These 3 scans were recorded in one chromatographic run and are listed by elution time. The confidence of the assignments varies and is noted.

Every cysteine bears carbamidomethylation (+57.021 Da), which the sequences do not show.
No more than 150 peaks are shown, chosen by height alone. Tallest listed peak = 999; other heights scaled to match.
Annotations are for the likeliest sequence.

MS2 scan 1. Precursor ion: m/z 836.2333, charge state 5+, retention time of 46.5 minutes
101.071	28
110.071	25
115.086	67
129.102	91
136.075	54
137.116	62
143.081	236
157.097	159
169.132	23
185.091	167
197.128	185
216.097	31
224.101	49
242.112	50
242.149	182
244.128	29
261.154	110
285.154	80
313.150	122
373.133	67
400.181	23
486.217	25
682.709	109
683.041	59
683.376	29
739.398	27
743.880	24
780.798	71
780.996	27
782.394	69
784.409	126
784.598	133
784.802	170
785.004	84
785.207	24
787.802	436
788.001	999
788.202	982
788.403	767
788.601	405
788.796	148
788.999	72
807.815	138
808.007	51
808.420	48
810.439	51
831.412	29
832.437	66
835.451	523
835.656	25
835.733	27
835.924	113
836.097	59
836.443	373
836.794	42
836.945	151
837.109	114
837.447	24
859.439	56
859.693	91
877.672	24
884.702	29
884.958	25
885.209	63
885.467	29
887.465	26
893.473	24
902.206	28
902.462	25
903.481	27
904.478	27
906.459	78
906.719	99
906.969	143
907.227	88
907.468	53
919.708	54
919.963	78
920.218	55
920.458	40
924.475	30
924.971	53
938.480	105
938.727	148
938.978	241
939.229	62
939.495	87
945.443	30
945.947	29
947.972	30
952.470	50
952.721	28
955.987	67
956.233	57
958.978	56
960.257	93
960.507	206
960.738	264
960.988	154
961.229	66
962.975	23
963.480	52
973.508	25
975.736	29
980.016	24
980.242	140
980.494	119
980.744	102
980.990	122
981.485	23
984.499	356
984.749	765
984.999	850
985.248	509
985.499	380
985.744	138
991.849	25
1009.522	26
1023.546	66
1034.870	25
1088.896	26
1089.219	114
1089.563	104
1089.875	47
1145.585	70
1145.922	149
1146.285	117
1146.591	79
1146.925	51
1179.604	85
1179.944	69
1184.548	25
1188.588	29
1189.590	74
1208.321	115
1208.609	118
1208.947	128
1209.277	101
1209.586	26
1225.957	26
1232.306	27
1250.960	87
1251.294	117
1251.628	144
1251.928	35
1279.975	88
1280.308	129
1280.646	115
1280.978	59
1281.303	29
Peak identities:
261.154 → y2
739.398 → y6
810.439 → y7
1023.546 → y18²⁺
682.709 → y18³⁺
1088.896 → y28³⁺
1145.585 → y30³⁺
1250.960 → y34³⁺
1279.975 → y35³⁺
787.802 → y36⁵⁺
143.081 → b2
242.149 → b3
1146.591 → b33³⁺
1179.604 → b34³⁺
129.102 → y1-H2O
244.128 → y2-NH3
884.958 → b18-H2O²⁺
885.467 → b18-NH3²⁺
115.086 → a2
832.437 → prec-H2O⁵⁺
110.071 → H immonium
136.075 → Y immonium
683.041 → y18³⁺ 13C
683.376 → y18³⁺ 13C2
788.001 → y36⁵⁺ 13C
788.202 → y36⁵⁺ 13C2
788.403 → y36⁵⁺ 13C3
1145.922 → y30³⁺ 13C
1146.925 → b33³⁺ 13C
1179.944 → b34³⁺ 13C
1251.294 → y34³⁺ 13C
1251.628 → y34³⁺ 13C2
1280.308 → y35³⁺ 13C
1280.646 → y35³⁺ 13C2
1280.978 → y35³⁺ 13C3
Putative peptide: AAVPSGASTGIYEALELRDNDKTRYMGKGVSKAVEHINK with an M+1 precursor, more likely than not; AAVPSGASTGIYEALELRDN(deam)DKTRYMGKGVSKAVEHINK, less likely
Organism: Homo sapiens; Measured neutral mass: 4176.130 Da (M+1 peak)

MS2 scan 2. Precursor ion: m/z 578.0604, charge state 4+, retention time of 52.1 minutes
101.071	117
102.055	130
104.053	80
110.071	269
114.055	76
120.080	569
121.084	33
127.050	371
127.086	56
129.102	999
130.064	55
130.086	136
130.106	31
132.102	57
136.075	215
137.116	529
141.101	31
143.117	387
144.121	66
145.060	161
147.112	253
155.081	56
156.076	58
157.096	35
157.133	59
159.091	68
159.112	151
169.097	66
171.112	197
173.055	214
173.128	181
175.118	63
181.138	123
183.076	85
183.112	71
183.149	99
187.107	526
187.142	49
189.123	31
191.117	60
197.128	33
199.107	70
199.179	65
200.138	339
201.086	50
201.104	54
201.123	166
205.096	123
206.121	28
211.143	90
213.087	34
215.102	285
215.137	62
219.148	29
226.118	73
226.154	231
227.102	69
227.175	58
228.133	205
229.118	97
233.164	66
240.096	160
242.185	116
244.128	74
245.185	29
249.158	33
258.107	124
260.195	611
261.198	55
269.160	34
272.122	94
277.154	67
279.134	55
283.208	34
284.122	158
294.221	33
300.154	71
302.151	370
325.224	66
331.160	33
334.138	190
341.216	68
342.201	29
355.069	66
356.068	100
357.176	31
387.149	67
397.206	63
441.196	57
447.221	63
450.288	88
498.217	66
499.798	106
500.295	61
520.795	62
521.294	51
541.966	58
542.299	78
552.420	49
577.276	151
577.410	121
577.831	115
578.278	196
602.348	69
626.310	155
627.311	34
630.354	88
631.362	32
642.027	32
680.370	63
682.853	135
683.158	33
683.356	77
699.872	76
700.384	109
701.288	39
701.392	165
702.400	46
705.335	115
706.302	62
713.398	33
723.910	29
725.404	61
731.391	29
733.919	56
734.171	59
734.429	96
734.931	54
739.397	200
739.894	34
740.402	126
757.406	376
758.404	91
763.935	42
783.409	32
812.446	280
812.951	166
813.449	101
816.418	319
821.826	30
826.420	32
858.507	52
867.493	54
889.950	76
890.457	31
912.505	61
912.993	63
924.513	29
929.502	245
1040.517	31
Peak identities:
147.112 → y1
260.195 → y2
700.384 → y6
757.406 → y7
499.798 → y9²⁺
699.872 → y13²⁺
812.446 → y15²⁺
541.966 → y15³⁺
912.505 → y17²⁺
173.055 → b2
272.122 → b3
387.149 → b4
129.102 → y1-H2O
130.086 → y1-NH3
242.185 → y2-H2O
739.397 → y7-H2O
867.493 → y8-H2O
145.060 → a2
244.128 → a3
102.055 → E immonium
130.106 → y1-H2O 13C
261.198 → y2 13C
500.295 → y9²⁺ 13C
542.299 → y15³⁺ 13C
740.402 → y7-H2O 13C
758.404 → y7 13C
812.951 → y15²⁺ 13C
813.449 → y15²⁺ 13C2
Putative peptide: GDVDVSLPKVEGDLKGPEVDIK, almost certain
Elemental formula: C101H169N25O36; Organism: Homo sapiens; Measured neutral mass: 2308.212 Da

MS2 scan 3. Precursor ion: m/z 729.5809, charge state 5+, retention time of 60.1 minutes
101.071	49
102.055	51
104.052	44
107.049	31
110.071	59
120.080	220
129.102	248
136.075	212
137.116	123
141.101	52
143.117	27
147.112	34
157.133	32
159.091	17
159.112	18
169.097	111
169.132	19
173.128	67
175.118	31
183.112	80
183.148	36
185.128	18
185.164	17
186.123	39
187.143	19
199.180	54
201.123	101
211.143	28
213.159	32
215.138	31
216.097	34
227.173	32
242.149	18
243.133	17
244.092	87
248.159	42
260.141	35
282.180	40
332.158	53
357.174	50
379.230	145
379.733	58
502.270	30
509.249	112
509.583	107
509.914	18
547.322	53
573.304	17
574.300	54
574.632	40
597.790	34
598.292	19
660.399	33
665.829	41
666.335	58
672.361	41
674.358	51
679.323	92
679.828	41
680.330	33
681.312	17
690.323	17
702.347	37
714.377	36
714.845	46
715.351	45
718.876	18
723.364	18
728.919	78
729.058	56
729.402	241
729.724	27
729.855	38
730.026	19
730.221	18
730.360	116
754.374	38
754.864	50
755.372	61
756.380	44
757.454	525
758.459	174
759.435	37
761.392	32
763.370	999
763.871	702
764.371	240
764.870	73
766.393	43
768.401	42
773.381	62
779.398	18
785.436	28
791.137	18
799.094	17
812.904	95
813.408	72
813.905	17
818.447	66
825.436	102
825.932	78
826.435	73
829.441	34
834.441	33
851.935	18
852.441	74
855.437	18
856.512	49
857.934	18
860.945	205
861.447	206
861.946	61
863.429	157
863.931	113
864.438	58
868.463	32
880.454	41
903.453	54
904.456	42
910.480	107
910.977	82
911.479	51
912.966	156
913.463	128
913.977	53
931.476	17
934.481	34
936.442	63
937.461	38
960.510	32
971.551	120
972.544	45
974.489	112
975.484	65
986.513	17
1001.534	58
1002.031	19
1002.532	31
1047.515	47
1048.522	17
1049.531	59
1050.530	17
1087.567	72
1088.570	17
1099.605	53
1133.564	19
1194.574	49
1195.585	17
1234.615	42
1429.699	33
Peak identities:
147.112 → y1
248.159 → y2
818.447 → y7
1047.515 → y9
1194.574 → y10
597.790 → y10²⁺
679.323 → y11²⁺
714.845 → y12²⁺
763.370 → y13²⁺
509.249 → y13³⁺
812.904 → y14²⁺
863.429 → y15²⁺
912.966 → y16²⁺
260.141 → b2
502.270 → b4
573.304 → b5
702.347 → b6
773.381 → b7
936.442 → b8
1049.531 → b9
768.401 → b14²⁺
825.436 → b15²⁺
860.945 → b16²⁺
574.300 → b16³⁺
910.480 → b17²⁺
129.102 → y1-H2O
714.377 → y6-NH3
754.374 → y13-H2O²⁺
754.864 → y13-NH3²⁺
755.372 → b7-H2O
851.935 → b16-H2O²⁺
852.441 → b16-NH3²⁺
1001.534 → b19-H2O²⁺
1099.605 → b21-H2O²⁺
141.101 → int(PA-CO)
157.133 → int(IA-CO)
169.097 → int(PA)
173.128 → int(TV-CO)
183.112 → int(TV-H2O)
185.128 → int(IA)
186.123 → int(GK)
201.123 → int(TV)
215.138 → int(EI-CO)
216.097 → int(TN)
243.133 → int(EI)
332.158 → int(PAY)
101.071 → Q immonium
102.055 → E immonium
104.052 → M immonium
120.080 → F immonium
136.075 → Y immonium
509.583 → y13³⁺ 13C
509.914 → y13³⁺ 13C2
574.632 → b16³⁺ 13C
598.292 → y10²⁺ 13C
679.828 → y11²⁺ 13C
680.330 → y11²⁺ 13C2
715.351 → y12²⁺ 13C
756.380 → b7-H2O 13C
763.871 → y13²⁺ 13C
764.371 → y13²⁺ 13C2
764.870 → y13²⁺ 13C3
813.408 → y14²⁺ 13C
813.905 → y14²⁺ 13C2
825.932 → b15²⁺ 13C
826.435 → b15²⁺ 13C2
861.447 → b16²⁺ 13C
861.946 → b16²⁺ 13C2
863.931 → y15²⁺ 13C
864.438 → y15²⁺ 13C2
910.977 → b17²⁺ 13C
911.479 → b17²⁺ 13C2
913.463 → y16²⁺ 13C
1002.031 → b19-H2O²⁺ 13C
1002.532 → b19-H2O²⁺ 13C2
1048.522 → y9 13C
1050.530 → b9 13C
1195.585 → y10 13C
Putative peptide: MKEIAEAYLGKTVTNAVVTVPAYFNDSQRQATK, almost certain
Elemental formula: C161H259N43O51S; Organism: Homo sapiens; Measured neutral mass: 3642.868 Da

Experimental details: Sample organism: Homo sapiens. Sample conditions: material: cell lysate; method: SILAC, Q Exactive; silac pair: MCF-10A vs MCF-7. For digestion, trypsin was used. The experiment used HCD for fragmentation.